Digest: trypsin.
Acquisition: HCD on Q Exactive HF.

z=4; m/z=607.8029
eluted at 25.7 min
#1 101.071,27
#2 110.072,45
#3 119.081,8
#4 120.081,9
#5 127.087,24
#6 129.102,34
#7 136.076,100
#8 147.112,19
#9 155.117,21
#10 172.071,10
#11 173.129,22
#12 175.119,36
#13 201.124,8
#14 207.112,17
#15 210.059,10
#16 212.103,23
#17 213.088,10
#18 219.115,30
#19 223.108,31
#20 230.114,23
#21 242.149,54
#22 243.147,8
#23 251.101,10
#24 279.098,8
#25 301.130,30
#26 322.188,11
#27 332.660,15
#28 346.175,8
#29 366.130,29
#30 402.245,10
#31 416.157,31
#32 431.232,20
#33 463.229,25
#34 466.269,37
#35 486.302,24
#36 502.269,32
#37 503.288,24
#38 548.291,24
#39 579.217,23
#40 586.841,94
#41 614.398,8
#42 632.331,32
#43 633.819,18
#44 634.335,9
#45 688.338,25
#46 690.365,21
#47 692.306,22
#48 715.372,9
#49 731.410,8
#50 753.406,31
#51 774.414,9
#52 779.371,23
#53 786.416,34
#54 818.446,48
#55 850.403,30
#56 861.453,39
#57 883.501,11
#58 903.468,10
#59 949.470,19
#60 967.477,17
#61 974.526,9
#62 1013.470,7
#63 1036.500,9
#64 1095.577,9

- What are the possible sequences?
  YHDYLQTQIGNPDGPDKPNKK
Confidence: 0.99

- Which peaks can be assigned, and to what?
  101.07 [Imm-Q] | 110.07 [Imm-H] | 129.10 [y1-H2O] | 136.08 [Imm-Y] | 147.11 [y1] | 301.13 [b2] | 416.16 [b3] | 486.30 [y4] | 548.29 [y10++] | 579.22 [b4] | 614.40 [y5] | 633.82 [y12++] | 690.37 [y13++] | 692.31 [b5] | 883.50 [y8] | 1095.58 [y10]